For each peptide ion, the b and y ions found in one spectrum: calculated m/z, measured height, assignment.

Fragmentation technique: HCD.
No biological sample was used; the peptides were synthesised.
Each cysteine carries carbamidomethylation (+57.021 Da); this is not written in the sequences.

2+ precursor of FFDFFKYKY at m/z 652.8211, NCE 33
182.081 20.0 y1
295.144 44.0 b2
310.176 28.0 y2
410.171 100.0 b3
448.239 8.0 y6²⁺
473.239 21.0 y3
505.753 8.0 y7²⁺
557.239 14.0 b4
579.287 14.0 y8²⁺
601.334 31.0 y4
704.308 3.0 b5
748.403 30.0 y5
832.403 3.0 b6
895.471 33.0 y6
995.466 12.0 b7
1010.498 73.0 y7
1157.567 20.0 y8

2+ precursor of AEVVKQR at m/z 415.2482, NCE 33
175.119 63.0 y1
201.087 74.0 b2
300.155 24.0 b3
303.178 18.0 y2
315.208 18.0 y5²⁺
379.730 22.0 y6²⁺
431.272 75.0 y3
530.341 100.0 y4
629.409 98.0 y5
758.452 10.0 y6

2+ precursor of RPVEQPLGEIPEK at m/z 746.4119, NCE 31
147.113 16.0 y1
276.155 8.0 y2
354.195 3.0 b6²⁺
373.208 100.0 y3
410.737 2.0 b7²⁺
439.248 3.0 b8²⁺
482.272 5.0 b4
486.292 13.0 y4
503.769 8.0 b9²⁺
560.311 2.0 b10²⁺
610.331 9.0 b5
672.356 3.0 y6
820.468 5.0 b7
877.489 5.0 b8
882.493 2.0 y8
1006.532 60.0 b9
1119.616 54.0 b10
1335.715 1.0 y12
1345.711 6.0 b12

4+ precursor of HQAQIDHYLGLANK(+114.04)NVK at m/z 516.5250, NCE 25
147.113 19.0 y1
246.181 7.0 y2
266.125 5.0 b2
358.706 12.0 y5²⁺
360.224 17.0 y3
394.225 17.0 y6²⁺
415.699 9.0 b7²⁺
497.230 20.0 b8²⁺
553.773 13.0 b9²⁺
568.625 8.0 b14³⁺
582.283 100.0 b10²⁺
602.362 21.0 y4
638.825 60.0 b11²⁺
639.662 7.0 b16³⁺
674.344 32.0 b12²⁺
693.331 7.0 b6
716.405 34.0 y5
743.394 4.0 y12²⁺
787.442 8.0 y6

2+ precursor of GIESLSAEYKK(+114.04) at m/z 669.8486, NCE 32
171.113 46.0 b2
261.156 1.0 y1
300.155 13.0 b3
387.187 14.0 b4
389.251 36.0 y2
420.217 2.0 y6²⁺
476.759 2.0 y7²⁺
500.271 2.0 b5
552.314 34.0 y3
584.796 2.0 y9²⁺
587.304 1.0 b6
681.357 23.0 y4
752.394 36.0 y5
839.426 100.0 y6
952.510 23.0 y7
1039.542 40.0 y8
1168.584 21.0 y9

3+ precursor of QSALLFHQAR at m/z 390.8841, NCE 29
175.119 18.0 y1
216.098 7.0 b2
246.156 18.0 y2
256.140 100.0 y4²⁺
329.675 59.0 y5²⁺
374.215 72.0 y3
386.217 46.0 y6²⁺
442.759 23.0 y7²⁺
478.277 8.0 y8²⁺
511.274 98.0 y4
521.793 3.0 y9²⁺
658.342 70.0 y5
771.426 28.0 y6
884.510 4.0 y7

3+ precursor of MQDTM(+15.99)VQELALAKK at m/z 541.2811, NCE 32
147.113 75.0 y1
260.106 37.0 b2
265.687 4.0 y5²⁺
275.208 44.0 y2
322.229 8.0 y6²⁺
346.245 49.0 y3
375.133 12.0 b3
450.779 5.0 y8²⁺
459.329 48.0 y4
500.314 9.0 y9²⁺
530.366 96.0 y5
573.831 21.0 y10²⁺
623.216 70.0 b5
624.355 23.0 y11²⁺
643.450 67.0 y6
681.869 64.0 y12²⁺
722.285 21.0 b6
738.365 13.0 b13²⁺
745.898 25.0 y13²⁺
772.493 100.0 y7
850.343 6.0 b7
900.551 60.0 y8
979.386 10.0 b8
999.620 29.0 y9

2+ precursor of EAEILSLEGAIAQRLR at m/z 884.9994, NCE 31
175.119 53.0 y1
201.087 17.0 b2
288.203 15.0 y2
330.130 100.0 b3
442.775 54.0 y8²⁺
443.214 53.0 b4
444.304 4.0 y3
507.296 8.0 y9²⁺
556.298 21.0 b5
563.838 8.0 y10²⁺
572.363 4.0 y4
607.354 17.0 y11²⁺
643.400 10.0 y5
663.896 21.0 y12²⁺
720.438 73.0 y13²⁺
784.960 18.0 y14²⁺
820.478 75.0 y15²⁺
827.521 6.0 y7
1013.585 28.0 y9
1126.669 11.0 y10
1213.701 32.0 y11
1326.785 20.0 y12
1481.796 10.0 b14
1594.880 10.0 b15

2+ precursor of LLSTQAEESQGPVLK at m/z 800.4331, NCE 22
147.113 37.0 y1
227.175 62.0 b2
260.197 44.0 y2
314.207 26.0 b3
359.265 2.0 y3
415.255 9.0 b4
456.318 48.0 y4
513.340 76.0 y5
543.314 43.0 b5
593.309 19.0 y11²⁺
614.351 31.0 b6
641.398 26.0 y6
643.833 36.0 y12²⁺
687.349 98.0 y13²⁺
728.430 57.0 y7
743.393 18.0 b7
743.891 17.0 y14²⁺
857.473 52.0 y8
872.436 17.0 b8
959.468 8.0 b9
986.515 73.0 y9
1057.552 100.0 y10
1087.527 16.0 b10
1144.548 14.0 b11
1185.611 32.0 y11
1286.659 18.0 y12
1340.669 13.0 b13
1373.691 44.0 y13
1453.753 12.0 b14

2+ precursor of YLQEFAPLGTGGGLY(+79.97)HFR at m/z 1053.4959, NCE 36
175.119 16.0 y1
277.155 17.0 b2
322.187 13.0 y2
405.213 15.0 b3
459.246 13.0 y3
534.256 19.0 b4
629.292 3.0 y11²⁺
677.819 11.0 y12²⁺
702.276 5.0 y4
815.360 3.0 y5
872.381 19.0 y6
929.403 16.0 y7
986.424 34.0 y8
1087.472 20.0 y9
1144.494 48.0 y10
1257.578 21.0 y11
1354.630 100.0 y12
1425.667 18.0 y13
1572.736 10.0 y14

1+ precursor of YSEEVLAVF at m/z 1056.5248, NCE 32
251.103 28.0 b2
265.155 20.0 y2
380.145 33.0 b3
509.188 100.0 b4
608.256 60.0 b5
721.340 23.0 b6
792.377 33.0 b7
891.446 8.0 b8

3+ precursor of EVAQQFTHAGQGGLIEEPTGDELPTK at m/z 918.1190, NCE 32
147.113 13.0 y1
229.118 22.0 b2
248.160 12.0 y2
300.155 6.0 b3
345.213 83.0 y3
428.214 4.0 b4
458.297 22.0 y4
479.248 31.0 y9²⁺
543.769 3.0 y10²⁺
556.273 5.0 b5
587.340 14.0 y5
599.286 5.0 b11²⁺
627.797 6.0 b12²⁺
656.307 24.0 b13²⁺
702.367 4.0 y6
703.341 4.0 b6
712.849 5.0 b14²⁺
759.388 17.0 y7
769.392 4.0 b15²⁺
804.389 3.0 b7
842.425 4.0 y16²⁺
860.436 17.0 y8
941.448 6.0 b8
957.489 100.0 y9
974.984 3.0 y19²⁺
997.484 4.0 b19²⁺
1012.485 12.0 b9
1069.506 11.0 b10
1083.509 9.0 b21²⁺
1086.531 25.0 y10
1197.565 23.0 b11
1215.574 34.0 y11
1254.586 5.0 b12
1262.619 4.0 y24²⁺
1311.608 16.0 b13
1328.658 19.0 y12
1424.692 18.0 b14
1537.776 3.0 b15
1795.861 2.0 b17